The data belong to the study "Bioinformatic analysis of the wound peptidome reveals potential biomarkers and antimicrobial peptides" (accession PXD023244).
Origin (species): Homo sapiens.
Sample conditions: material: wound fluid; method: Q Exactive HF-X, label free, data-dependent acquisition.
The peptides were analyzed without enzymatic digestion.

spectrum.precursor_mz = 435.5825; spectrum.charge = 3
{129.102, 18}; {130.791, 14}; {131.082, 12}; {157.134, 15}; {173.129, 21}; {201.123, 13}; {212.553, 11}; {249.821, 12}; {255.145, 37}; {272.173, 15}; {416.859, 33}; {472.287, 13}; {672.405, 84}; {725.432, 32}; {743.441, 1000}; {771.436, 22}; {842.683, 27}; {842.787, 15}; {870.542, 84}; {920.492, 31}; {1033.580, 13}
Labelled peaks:
y8	920.492
y9 +L	1033.580
b2 +LS	201.123
a2	173.129
Call: LSALSDLHAHKL
Probability correct: 0.90
Other possibilities: none found
Molecular formula: C58H97N17O17 | Calculated mass: 1303.7248 Da | Matched intensity: 5% | Bonds covered: 3 of 11 | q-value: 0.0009 | Protein match: Hemoglobin subunit alpha (HBA1, P69905) | Location: 81-92 | Species: Homo sapiens | Residues whose order the peaks leave open: L1-S2, S5-L12